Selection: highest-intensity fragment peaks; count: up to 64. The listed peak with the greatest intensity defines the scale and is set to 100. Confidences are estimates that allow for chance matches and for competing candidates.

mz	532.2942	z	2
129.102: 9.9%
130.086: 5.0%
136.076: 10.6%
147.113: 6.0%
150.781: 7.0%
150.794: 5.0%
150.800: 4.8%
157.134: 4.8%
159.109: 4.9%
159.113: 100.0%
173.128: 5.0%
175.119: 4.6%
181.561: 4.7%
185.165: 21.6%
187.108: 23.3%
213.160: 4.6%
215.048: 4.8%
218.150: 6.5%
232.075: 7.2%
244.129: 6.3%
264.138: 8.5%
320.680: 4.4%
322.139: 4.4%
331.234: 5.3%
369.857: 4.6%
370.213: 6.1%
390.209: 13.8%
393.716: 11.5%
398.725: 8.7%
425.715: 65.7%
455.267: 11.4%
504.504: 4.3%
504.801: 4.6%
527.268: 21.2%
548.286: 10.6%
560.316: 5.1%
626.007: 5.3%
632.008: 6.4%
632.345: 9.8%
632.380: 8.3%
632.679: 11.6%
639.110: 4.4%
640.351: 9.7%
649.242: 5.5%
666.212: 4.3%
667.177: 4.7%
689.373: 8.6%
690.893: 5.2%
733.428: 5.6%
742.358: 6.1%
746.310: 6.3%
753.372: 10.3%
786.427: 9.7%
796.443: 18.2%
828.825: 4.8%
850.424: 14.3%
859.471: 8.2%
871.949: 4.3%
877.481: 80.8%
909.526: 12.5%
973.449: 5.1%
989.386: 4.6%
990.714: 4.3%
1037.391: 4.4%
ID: SVGSTVMALAK [99%]
Mods: none
Elemental formula: C45H82N12O15S
Precursor mass error: -0.5 ppm
Matched intensity: 37%
Cleavages seen: 7 of 10
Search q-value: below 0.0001
Observed mass: 1062.574 Da
Order taken from the database: S1-V2, V6-A8
Peak assignments: a(2) = 159.11, y(9) = 877.48, b(2) = 187.11, y(1)-H2O = 129.10, y(6) = 632.38, y(9)-H2O = 859.47, y(2) = 218.15, b(3) = 244.13, y(1) = 147.11, y(7) = 733.43, y(3) = 331.23, y(1)-NH3 = 130.09

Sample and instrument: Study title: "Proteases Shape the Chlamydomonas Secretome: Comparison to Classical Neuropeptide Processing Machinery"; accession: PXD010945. The analysed material came from Chlamydomonas reinhardtii. Recorded for this sample: material: soluble secretome of mating gametes; extract: SDS-PAGE gel slice, tryptic digest. Digestion: trypsin. Data acquired on Orbitrap Fusion.